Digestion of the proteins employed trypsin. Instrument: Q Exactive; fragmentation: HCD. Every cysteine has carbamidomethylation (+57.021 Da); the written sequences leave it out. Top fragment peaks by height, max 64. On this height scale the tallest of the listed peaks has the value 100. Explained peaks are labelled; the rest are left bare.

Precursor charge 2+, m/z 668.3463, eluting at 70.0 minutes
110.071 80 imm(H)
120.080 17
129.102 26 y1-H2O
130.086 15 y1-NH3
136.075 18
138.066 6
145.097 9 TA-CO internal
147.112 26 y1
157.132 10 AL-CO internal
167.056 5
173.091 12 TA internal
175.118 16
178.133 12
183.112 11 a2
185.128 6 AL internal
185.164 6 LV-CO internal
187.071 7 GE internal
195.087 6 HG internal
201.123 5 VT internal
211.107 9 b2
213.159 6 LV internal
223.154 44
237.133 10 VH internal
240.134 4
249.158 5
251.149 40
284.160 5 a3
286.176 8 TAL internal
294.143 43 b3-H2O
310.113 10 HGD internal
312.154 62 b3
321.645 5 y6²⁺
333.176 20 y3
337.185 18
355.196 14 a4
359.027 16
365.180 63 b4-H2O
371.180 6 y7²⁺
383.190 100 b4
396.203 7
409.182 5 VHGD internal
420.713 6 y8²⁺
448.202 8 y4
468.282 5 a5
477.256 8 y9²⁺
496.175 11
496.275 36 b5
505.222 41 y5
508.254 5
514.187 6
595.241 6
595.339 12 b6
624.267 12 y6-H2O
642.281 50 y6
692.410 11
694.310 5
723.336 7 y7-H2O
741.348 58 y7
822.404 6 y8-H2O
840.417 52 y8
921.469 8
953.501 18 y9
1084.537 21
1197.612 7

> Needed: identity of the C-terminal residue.
Lysine, i.e. K.

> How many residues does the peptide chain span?
A total of 13 residues.

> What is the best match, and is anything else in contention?
[-17.0265]-QVTALVVHGDGEK
Conf.: 0.99

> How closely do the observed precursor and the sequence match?
We calculate m/z 668.3488, so the error is -3.7 ppm.